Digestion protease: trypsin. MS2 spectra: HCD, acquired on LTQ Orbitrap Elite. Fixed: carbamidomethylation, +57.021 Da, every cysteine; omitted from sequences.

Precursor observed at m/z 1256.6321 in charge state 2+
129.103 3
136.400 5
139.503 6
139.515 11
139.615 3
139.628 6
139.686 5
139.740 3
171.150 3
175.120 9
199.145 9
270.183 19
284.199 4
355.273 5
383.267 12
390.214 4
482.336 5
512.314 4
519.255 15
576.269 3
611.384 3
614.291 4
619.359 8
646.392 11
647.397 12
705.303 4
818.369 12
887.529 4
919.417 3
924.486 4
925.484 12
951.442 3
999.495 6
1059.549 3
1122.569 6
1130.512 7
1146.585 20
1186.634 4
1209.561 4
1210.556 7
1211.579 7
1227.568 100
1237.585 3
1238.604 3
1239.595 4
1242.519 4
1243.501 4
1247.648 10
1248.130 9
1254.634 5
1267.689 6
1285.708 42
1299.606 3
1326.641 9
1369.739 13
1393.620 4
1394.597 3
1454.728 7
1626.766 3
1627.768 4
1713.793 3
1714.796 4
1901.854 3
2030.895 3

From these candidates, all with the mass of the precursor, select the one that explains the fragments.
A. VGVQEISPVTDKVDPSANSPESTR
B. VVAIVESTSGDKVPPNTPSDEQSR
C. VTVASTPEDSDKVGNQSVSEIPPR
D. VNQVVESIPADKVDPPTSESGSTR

Final answer: B, VVAIVESTSGDKVPPNTPSDEQSR. Totals of matched b and y ions: 1 for A, 18 for B, 2 for C and 1 for D.

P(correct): 0.99
Fragment matches:
- 175.120: y1
- 390.214: y3
- 519.255: y4
- 818.369: y7
- 919.417: y8
- 1130.512: y10
- 1227.568: y11
- 1326.641: y12
- 1454.728: y13
- 1626.766: y15
- 951.442: y18²⁺
- 199.145: b2
- 270.183: b3
- 383.267: b4
- 482.336: b5
- 611.384: b6
- 1186.634: b12
- 1285.708: b13
- 1209.561: y11-H2O
- 1267.689: b13-H2O
- 171.150: a2
- 355.273: a4
- 1248.130: p-NH3²⁺
- 284.199: internal-VAI
- 1627.768: y15 iso1